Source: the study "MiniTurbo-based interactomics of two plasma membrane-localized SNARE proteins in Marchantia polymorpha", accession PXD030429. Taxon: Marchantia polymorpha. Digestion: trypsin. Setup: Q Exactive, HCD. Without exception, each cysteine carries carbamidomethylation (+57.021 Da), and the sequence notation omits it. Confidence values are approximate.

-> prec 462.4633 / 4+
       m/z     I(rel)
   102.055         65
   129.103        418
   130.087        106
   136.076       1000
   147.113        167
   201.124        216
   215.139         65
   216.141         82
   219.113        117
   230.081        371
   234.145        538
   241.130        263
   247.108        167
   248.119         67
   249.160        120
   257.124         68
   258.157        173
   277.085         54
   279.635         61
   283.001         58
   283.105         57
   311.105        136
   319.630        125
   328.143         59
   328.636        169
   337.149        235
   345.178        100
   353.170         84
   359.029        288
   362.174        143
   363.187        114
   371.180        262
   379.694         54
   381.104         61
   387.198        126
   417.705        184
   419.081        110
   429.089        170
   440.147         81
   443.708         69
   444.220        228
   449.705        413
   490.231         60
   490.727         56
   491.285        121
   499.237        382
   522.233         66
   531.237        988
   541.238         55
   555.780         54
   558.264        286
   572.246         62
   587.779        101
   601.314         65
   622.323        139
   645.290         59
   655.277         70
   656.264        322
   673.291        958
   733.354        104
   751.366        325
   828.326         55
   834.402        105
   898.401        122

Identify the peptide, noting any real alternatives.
{"TREGNDLYM[Oxidation]EMKESK": "high, 99%"}

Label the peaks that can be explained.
{"y1": 147.113, "y2": 234.145, "y3": 363.187, "y4": 491.285, "y5": 622.323, "y6": 751.366, "y7": 898.401, "y7++": 449.705, "y8++": 531.237, "y9++": 587.779, "y10++": 645.290, "b2": 258.157, "b3": 387.198, "b4": 444.220, "b5": 558.264, "b5++": 279.635, "b6": 673.291, "b6++": 337.149, "y1-H2O": 129.103, "y1-NH3": 130.087, "y3-H2O": 345.178, "y6-H2O": 733.354, "y7-CH4SO": 834.402, "y7-CH4SO++": 417.705, "y8-CH4SO++": 499.237, "y8-H2O++": 522.233, "y9-CH4SO++": 555.780, "b2-NH3": 241.130, "b5-NH3": 541.238, "b6-H2O": 655.277, "b6-NH3": 656.264, "b6-H2O++": 328.143, "b6-NH3++": 328.636, "internal M[Oxidation]E": 277.085, "internal YM[Oxidation]": 311.105, "internal YM[Oxidation]E": 440.147, "imm E": 102.055, "imm Y": 136.076}

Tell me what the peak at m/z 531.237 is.
Assignment for m/z 531.237: y8++, i.e. the last 8 residues (YMEMKESK), charge 2+.

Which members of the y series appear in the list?
y1, y2, y3, y4, y5, y6, y7, y8, y9 and y10.

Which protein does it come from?
ATP synthase subunit beta, chloroplastic (atpB, P06284), residues 204 to 218.